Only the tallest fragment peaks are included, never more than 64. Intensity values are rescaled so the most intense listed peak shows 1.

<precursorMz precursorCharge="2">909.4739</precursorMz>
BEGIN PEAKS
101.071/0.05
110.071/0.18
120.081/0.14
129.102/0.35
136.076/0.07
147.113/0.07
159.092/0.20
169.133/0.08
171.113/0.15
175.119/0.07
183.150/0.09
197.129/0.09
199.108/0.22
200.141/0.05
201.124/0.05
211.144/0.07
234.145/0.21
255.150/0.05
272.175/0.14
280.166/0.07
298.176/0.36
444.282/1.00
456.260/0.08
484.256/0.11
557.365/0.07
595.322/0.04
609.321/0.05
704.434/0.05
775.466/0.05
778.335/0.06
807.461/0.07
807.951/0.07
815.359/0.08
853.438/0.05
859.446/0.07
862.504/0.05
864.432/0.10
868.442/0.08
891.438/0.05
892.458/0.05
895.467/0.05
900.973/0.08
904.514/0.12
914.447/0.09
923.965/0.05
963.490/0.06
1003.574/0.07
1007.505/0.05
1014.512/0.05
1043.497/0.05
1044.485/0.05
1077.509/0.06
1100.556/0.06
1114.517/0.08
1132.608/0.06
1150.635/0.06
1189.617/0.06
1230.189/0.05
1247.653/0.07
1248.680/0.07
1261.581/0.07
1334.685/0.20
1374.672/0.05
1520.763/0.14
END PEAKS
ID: TPVWSDEVEAFIPISK (prob. 99%)
Mods: none
Formula: C85H128N18O26
Intensity explained: 64%
Bonds covered: 12 of 15
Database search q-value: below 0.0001
From protein: Dihydrolipoamide acetyltransferase component of pyruvate dehydrogenase complex (Amuc_0885, B2UQI3)
Protein positions: 375-390
Species: Akkermansia muciniphila
Neutral mass: 1816.933 Da
Matched peaks:
147.11 → y1+
234.15 → y2+
444.28 → y4+
557.37 → y5+
704.43 → y6+
775.47 → y7+
904.51 → y8+
1003.57 → y9+
1247.65 → y11+
1334.69 → y12+
1520.76 → y13+
199.11 → b2+
298.18 → b3+
484.26 → b4+
815.36 → b7+
1261.58 → b11+
129.10 → y1-H2O+
280.17 → b3-H2O+
171.11 → a2+
456.26 → a4+
169.13 → internal PV-CO
183.15 → internal IP-CO
197.13 → internal PV
201.12 → internal IS
211.14 → internal IP
120.08 → immonium F
159.09 → immonium W

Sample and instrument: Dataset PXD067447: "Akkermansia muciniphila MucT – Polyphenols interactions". The sample is from Akkermansia muciniphila ATCC BAA-835. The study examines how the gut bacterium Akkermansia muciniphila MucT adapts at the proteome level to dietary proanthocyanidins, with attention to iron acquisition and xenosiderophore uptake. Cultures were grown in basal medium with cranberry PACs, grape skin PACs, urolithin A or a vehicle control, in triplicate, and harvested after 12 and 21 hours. Proteins were cut into peptides with trypsin. Mass spectrometer: Orbitrap Exploris 480. Fragmentation method: HCD.